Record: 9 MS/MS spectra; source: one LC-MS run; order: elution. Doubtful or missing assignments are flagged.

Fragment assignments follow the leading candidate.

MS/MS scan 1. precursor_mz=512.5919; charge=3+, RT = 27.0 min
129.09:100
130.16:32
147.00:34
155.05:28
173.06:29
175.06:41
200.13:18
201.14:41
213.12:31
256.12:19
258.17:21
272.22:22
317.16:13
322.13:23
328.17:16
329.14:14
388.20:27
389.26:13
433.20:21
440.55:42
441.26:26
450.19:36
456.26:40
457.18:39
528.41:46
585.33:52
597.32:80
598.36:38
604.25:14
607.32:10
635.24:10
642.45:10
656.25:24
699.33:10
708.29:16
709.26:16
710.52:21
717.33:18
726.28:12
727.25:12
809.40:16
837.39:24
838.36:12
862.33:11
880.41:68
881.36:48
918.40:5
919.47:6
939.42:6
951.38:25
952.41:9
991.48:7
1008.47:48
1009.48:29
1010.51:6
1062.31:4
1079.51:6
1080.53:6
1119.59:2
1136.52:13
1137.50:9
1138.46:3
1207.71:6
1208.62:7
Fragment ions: y1 +R at 175.06 | y2 +F at 322.13 | y3 +Q at 450.19 | y4 +F at 597.32 | y5 +E at 726.28 | y6 +T(-h2o) at 809.40 | y7 +A at 880.41 | y7^2 at 440.55 | y8 +A at 951.38 | y9 +G at 1008.47 | y10 +A at 1079.51 | y11 +G at 1136.52 | y12 +A at 1207.71 | y12^2 at 604.25 | b2 +KA at 200.13 | b7 at 585.33 | b8 +A at 656.25 | b11 +AT(-h2o)E at 939.42 | y3-17 at 433.20 | y5-18 at 708.29 | y9-17 at 991.48 | y11-17 at 1119.59 | y5-17 or b9-18 at 709.26 | y4 13C at 598.36 | y7 13C at 881.36 | y8 13C at 952.41 | y9 13C at 1009.48 | y11 13C at 1137.50
What it could be: {"KAEAGAGAAT(-h2o)EFQFR": "75%", "KAEAGAGAATE(-h2o)FQFR": "10%"}

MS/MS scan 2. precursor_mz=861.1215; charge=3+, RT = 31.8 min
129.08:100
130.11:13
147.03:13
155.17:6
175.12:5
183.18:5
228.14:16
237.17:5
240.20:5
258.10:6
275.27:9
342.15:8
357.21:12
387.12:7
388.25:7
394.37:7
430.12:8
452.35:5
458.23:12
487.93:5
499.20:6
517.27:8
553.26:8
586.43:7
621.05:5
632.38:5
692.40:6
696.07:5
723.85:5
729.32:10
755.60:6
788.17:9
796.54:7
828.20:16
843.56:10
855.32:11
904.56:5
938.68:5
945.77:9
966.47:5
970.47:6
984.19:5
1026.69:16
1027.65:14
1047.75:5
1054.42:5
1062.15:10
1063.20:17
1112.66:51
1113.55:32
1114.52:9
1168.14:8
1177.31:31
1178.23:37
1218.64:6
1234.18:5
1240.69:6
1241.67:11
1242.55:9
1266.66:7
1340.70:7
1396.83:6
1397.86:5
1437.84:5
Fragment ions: y1 +K at 147.03 | y2 +K at 275.27 | y4 +EI at 517.27 | y5 +D at 632.38 | y6 +P at 729.32 | y11 at 1240.69 | y13 +GV at 1396.83 | y14^2 +L at 755.60 | y18^2 at 1026.69 | y19^2 +A at 1062.15 | y21^2 +ET at 1177.31 | y22^3 +K at 828.20 | b2 +VK at 228.14 | b3 +E at 357.21 | b4 +T at 458.23 | b6 +AY at 692.40 | b7 +Y at 855.32 | b8 +D at 970.47 | b11 +TLG at 1241.67 | b12 +V at 1340.70 | y1-18 at 129.08 | y2-17 at 258.10 | y21-18^2 at 1168.14 | b9-17 at 1054.42 | y10 or y20^2 at 1112.66 | b11 13C at 1242.55 | y13 13C at 1397.86
What it could be: {"VKETAYYDTLGVKPNATPDEIKK selected as M+1": "90%"}

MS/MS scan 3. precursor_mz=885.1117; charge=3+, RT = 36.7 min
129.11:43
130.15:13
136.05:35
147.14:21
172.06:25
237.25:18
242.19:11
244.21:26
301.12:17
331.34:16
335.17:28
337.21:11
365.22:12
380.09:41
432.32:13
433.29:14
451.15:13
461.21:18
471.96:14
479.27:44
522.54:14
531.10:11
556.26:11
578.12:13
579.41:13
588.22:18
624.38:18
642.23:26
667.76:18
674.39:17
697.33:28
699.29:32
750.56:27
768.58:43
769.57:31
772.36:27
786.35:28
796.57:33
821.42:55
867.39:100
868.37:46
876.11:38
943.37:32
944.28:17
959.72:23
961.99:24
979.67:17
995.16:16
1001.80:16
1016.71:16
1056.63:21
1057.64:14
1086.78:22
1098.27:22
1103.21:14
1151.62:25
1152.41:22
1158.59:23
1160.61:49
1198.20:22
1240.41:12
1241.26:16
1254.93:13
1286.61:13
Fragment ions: y1 +K at 147.14 | y3 +AI at 331.34 | y4 +T at 432.32 | y6 +HQ at 697.33 | y7 +V at 796.57 | y8 +F at 943.37 | y10^2 +DV at 579.41 | y11 +E at 1286.61 | y21^2 at 1241.26 | b2 +NG at 172.06 | b3 +Y at 335.17 | b10 at 1151.62 | y1-18 at 129.11 | y2-18 at 242.19 | immonium Y at 136.05
What it could be: {"NGYGFINRNDSKEDVFVHQTAIK selected as M+1": "99%"}

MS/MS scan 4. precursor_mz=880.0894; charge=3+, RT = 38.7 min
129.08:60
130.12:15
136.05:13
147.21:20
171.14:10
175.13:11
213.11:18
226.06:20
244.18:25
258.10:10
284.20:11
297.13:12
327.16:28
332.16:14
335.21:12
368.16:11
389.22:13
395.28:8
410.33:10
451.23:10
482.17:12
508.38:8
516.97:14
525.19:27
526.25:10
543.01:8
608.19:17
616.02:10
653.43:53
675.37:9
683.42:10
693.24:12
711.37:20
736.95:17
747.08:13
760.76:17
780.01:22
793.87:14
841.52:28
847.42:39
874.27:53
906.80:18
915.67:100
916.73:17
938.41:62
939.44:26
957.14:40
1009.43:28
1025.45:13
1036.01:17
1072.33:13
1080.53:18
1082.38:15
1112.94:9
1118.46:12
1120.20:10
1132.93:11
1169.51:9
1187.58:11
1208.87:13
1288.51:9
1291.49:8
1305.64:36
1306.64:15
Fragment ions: y1 +K at 147.21 | y3 +GQ at 332.16 | y5^2 +NF at 297.13 | y7 +TF at 841.52 | y8 +P at 938.41 | y9 +A at 1009.43 | y12 +PQA at 1305.64 | y12^2 at 653.43 | y14^2 +SK at 760.76 | y17^2 +PPD at 915.67 | y21^2 at 1169.51 | b10 at 1118.46 | y1-18 at 129.08 | y2-17 at 258.10 | y18-98^2 at 957.14 | b2-18 at 213.11 | b3-18 at 284.20 | b5-18 at 482.17 | b7-98 at 711.37 | b11-18 at 1187.58 | b14^2 or y21^3 at 780.01 | y10 or b20^2 at 1080.53 | precursor-98^3 at 847.42 | precursor-18^3 at 874.27 | y8 13C at 939.44 | y12 13C at 1306.64
What it could be: {"ETAPTKT(ph)PPDSKPQAAPTFNFGQK": "75%", "ETAPT(ph)KTPPDSKPQAAPTFNFGQK": "10%", "ET(ph)APTKTPPDSKPQAAPTFNFGQK": "10%"}

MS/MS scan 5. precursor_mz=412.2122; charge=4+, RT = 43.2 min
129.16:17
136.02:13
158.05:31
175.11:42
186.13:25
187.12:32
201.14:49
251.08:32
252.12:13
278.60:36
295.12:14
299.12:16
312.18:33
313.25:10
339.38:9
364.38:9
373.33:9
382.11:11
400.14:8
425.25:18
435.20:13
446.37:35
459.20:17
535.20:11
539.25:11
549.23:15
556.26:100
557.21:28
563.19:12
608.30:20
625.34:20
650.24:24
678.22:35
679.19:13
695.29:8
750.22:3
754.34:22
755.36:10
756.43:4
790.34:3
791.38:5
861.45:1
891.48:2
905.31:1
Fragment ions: y1 +R at 175.11 | y2 +H at 312.18 | y3 +F at 459.20 | y4 +P at 556.26 | y4^2 at 278.60 | b3 +DYR at 435.20 | b4 +N at 549.23 | b5 +E at 678.22 | b6 +I at 791.38 | b7 +N at 905.31 | y1-17 at 158.05 | y2-17 at 295.12 | y4-17 at 539.25 | a2 at 251.08 | a5 at 650.24 | immonium Y at 136.02 | y4 13C at 557.21 | b5 13C at 679.19
What it could be: {"DYRNEINAIPFHR selected as M+1": "99%"}

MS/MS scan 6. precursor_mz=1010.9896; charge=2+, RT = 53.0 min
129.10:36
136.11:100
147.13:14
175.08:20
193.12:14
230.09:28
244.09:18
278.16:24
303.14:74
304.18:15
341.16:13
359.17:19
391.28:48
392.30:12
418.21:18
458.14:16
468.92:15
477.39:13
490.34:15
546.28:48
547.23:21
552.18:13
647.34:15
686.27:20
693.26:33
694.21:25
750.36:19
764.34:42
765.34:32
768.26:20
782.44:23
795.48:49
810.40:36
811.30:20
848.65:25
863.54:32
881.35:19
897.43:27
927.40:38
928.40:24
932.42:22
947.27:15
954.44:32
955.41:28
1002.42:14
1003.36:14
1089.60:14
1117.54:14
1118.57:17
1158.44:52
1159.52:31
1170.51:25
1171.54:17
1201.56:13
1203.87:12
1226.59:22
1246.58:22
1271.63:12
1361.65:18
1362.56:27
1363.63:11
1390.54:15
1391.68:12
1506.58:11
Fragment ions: y1 +K at 147.13 | y2 +M at 278.16 | y3 +L at 391.28 | y4 +V at 490.34 | y7 +PGC(triox) at 795.48 | y8 +H at 932.42 | y10 +PE at 1158.44 | y11 +L at 1271.63 | y13^2 +YE at 782.44 | b2 +TK at 230.09 | b3 +E at 359.17 | b4 +V at 458.14 | b6 +YE at 750.36 | b7 +L at 863.54 | b9 +PE at 1089.60 | b10 +H at 1226.59 | y1-18 at 129.10 | b3-18 at 341.16 | b12-18 at 1362.56 | immonium Y at 136.11 | y3 13C at 392.30 | y10 13C at 1159.52
What it could be: {"TKEVYELPEHPGC(triox)VLMK": "85%"}

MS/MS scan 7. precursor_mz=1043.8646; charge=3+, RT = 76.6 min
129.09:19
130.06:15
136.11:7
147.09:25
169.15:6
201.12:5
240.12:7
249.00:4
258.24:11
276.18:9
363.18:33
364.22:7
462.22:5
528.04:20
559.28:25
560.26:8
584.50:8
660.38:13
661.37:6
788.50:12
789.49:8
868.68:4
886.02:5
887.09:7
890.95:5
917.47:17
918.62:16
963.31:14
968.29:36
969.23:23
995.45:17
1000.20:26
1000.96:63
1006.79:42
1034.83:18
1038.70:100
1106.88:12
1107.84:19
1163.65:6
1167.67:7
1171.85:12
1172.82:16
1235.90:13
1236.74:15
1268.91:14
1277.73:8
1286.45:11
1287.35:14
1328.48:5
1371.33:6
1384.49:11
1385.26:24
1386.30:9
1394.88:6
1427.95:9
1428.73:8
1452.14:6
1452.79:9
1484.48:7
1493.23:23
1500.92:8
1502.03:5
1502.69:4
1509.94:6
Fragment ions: none
What it could be: unidentified

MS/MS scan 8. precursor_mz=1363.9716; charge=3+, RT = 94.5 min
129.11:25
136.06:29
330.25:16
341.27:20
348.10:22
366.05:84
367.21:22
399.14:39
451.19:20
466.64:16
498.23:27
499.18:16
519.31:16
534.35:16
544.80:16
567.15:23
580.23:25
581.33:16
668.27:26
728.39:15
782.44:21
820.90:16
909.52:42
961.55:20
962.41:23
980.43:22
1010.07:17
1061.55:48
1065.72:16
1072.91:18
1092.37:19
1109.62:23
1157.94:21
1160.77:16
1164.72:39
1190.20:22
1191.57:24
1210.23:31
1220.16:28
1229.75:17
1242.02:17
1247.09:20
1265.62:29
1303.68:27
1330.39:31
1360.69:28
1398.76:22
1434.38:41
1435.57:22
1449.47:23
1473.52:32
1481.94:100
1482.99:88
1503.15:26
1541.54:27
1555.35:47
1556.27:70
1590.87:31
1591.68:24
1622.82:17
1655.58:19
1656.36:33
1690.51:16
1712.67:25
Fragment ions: y4 at 498.23 | y6 +GL at 668.27 | y9 +TEY at 1061.55 | y11 +LE at 1303.68 | y18^2 at 1065.72 | y20^2 +PT at 1164.72 | y26^2 at 1481.94 | y27^2 +F at 1555.35 | y28^2 +A at 1590.87 | y29^2 +E at 1655.58 | y33^3 at 1242.02 | b3 +YSD at 366.05 | b5 +LT at 580.23 | b8 +SLE at 909.52 | b13 at 1398.76 | y1-18 at 129.11 | b3-18 at 348.10 | b9-18 at 962.41 | b10-18 at 1109.62 | b28-18^2 at 1556.27 | a4 at 451.19 | b9 or b18^2 at 980.43 | immonium Y at 136.06 | b3 13C at 367.21
What it could be: {"YSDLTSLEAFPSSSIYPTKDEENNPLETEYGLSTYK selected as M+1": "85%"}

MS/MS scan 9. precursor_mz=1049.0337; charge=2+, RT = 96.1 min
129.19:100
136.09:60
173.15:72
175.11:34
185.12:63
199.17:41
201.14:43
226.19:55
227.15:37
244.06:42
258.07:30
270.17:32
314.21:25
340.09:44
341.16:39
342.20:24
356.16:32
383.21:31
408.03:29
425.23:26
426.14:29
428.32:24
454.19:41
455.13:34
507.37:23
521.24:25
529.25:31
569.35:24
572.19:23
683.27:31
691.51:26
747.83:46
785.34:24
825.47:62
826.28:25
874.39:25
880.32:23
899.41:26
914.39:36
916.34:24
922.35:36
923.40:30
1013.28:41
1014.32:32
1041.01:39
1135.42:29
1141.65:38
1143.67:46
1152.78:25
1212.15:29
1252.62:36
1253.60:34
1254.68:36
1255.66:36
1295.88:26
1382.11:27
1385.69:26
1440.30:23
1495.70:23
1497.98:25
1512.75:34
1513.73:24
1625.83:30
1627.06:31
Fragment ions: y5 at 521.24 | y7 +TY at 785.34 | y8 +E at 914.39 | y9 +V at 1013.28 | y9^2 at 507.37 | y10 +Q at 1141.65 | y11 +L at 1254.68 | b2 +EA at 201.14 | y1-18 at 129.19 | b5-18 at 454.19 | b8-17 at 825.47 | a2 at 173.15 | a3 at 244.06 | immonium Y at 136.09 | b8-17 13C at 826.28 | y9 13C at 1014.32 | y11 13C at 1255.66
What it could be: {"EAASILQELQVETYGSMVK selected as M+1": "45%", "EAASILQ(deam)ELQVETYGSMVK": "40%"}

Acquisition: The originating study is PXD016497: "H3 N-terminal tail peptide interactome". The sample was obtained from Xenopus laevis. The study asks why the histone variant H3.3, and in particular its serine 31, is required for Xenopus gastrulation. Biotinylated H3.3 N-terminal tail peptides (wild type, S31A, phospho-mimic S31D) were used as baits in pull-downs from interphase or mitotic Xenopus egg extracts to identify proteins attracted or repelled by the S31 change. Streptavidin beads carrying biotinylated H3.3 tail peptides incubated with interphase or mitotic egg extracts, washed, on-bead trypsin/LysC digestion, C18 StageTip desalting; RSLCnano nanoLC coupled to an Orbitrap Fusion Tribrid; Sequest HF search (Proteome Discoverer). Sample details: material: egg extract; extract: biotinylated H3.3 N-terminal tail peptide pull-down, streptavidin beads. Digestion enzyme: trypsin. The fragmentation method was HCD. Fragment tolerance: 0.5 m/z.